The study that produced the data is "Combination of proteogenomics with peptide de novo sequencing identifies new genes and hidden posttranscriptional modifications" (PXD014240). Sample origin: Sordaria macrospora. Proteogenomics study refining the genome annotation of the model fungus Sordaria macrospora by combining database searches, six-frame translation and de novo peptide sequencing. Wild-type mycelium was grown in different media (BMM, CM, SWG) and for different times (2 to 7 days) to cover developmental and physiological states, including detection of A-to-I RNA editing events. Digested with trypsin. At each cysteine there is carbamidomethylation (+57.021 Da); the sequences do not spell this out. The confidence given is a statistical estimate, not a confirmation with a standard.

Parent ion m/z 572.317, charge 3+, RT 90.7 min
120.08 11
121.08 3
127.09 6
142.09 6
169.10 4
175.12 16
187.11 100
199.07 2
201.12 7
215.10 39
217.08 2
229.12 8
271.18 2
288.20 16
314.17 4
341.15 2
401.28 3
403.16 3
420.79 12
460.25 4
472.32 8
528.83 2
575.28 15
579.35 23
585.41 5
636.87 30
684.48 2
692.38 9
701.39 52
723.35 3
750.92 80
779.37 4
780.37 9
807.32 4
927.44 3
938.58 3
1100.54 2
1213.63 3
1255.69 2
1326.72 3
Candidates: {"DVVEDTTDRVLALLR": 0.99}
Modifications: none
Formula: C73H127N21O26
Cleavages seen: 12 of 14
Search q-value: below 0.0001
Source protein: AAR2 protein (SMACR_02118, A0A8S8ZG97)
Location: 236-250
Protein's organism: Sordaria macrospora
Stretches of unproven order: D1-V2, T7-D8
Annotated peaks: 175.12 is y(1)+; 187.11 is a(2)+; 199.07 is int(DT-H2O); 201.12 is int(VE-CO); 215.10 is b(2)+; 217.08 is int(DT); 229.12 is int(VE); 271.18 is y(2)-NH3+; 288.20 is y(2)+; 314.17 is b(3)+; 401.28 is y(3)+; 420.79 is y(7)++; 472.32 is y(4)+; 528.83 is y(9)++; 579.35 is y(10)++; 585.41 is y(5)+; 636.87 is y(11)++; 684.48 is y(6)+; 692.38 is y(12)-H2O++; 701.39 is y(12)++; 750.92 is y(13)++; 938.58 is y(8)-NH3+; 1255.69 is y(11)-NH3+